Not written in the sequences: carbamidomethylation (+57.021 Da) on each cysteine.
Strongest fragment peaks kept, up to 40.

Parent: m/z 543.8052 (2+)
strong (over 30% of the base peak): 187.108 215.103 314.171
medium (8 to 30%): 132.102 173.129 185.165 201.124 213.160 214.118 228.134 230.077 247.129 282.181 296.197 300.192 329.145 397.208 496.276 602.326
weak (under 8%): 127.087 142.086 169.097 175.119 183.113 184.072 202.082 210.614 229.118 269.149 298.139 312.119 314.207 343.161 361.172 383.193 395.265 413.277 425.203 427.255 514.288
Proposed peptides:
  DVVLSIVNDL 99%
Elemental formula: C48H83N11O17
Mass error: -0.9 ppm
Explained intensity: 82%
Cleavages seen: 7 of 9
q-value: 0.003
Protein match: Collagen alpha-3(VI) chain (COL6A3, P12111)
Residues: 2423-2432
Cleavage: one end was not made by the enzyme
Order not shown by the fragments: D1-V2, I6-V7
Peak assignments: y1 132.102 | int. LS-CO 173.129 | int. LS-H2O 183.113 | int. VL-CO 185.165 | a2 187.108 | int. LS 201.124 | int. ND-CO 202.082 | int. VL 213.160 | int. VN 214.118 | b2 215.103 | y2-H2O 229.118 | int. ND 230.077 | y2 247.129 | int. VLS-H2O 282.181 | int. LSI-H2O 296.197 | int. VLS 300.192 | b3 314.171 | int. LSI 314.207 | int. VND 329.145 | y3-H2O 343.161 | y3 361.172 | int. VLSI 413.277 | b4 427.255 | b5-H2O 496.276 | b5 514.288

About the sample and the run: Sample: Homo sapiens. Recorded for this sample: material: brain microvessels; extract: tryptic peptides (FASP). Cleavage enzyme: trypsin. Mass spectrometer: Q Exactive HF. Fragmentation method: HCD.